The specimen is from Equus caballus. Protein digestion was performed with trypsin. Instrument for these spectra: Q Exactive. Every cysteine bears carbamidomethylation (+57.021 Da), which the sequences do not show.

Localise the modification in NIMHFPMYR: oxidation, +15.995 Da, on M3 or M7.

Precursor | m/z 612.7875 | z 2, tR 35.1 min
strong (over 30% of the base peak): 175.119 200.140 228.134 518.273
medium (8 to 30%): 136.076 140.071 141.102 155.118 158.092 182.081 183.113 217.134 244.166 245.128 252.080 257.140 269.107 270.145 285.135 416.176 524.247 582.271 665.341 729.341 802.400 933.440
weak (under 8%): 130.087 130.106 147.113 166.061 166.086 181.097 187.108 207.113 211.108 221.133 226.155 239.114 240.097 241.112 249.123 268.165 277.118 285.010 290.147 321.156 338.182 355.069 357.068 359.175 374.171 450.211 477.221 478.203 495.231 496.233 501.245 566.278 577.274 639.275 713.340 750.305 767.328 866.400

The modification must be on M7, not on M3, to fit y4 at 582.271, y5 at 729.341 and y6 at 866.400. The site turns out to be M7: NIMHFPM(ox)YR.

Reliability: very high
Identified fragments:
  175.119 y1
  338.182 y2
  582.271 y4
  729.341 y5
  866.400 y6
  228.134 b2
  359.175 b3
  496.233 b4
  158.092 y1-NH3
  321.156 y2-NH3
  518.273 y4-CH4SO
  665.341 y5-CH4SO
  802.400 y6-CH4SO
  933.440 y7-CH4SO
  211.108 b2-NH3
  200.140 a2
  416.176 MHF internal
  136.076 immonium Y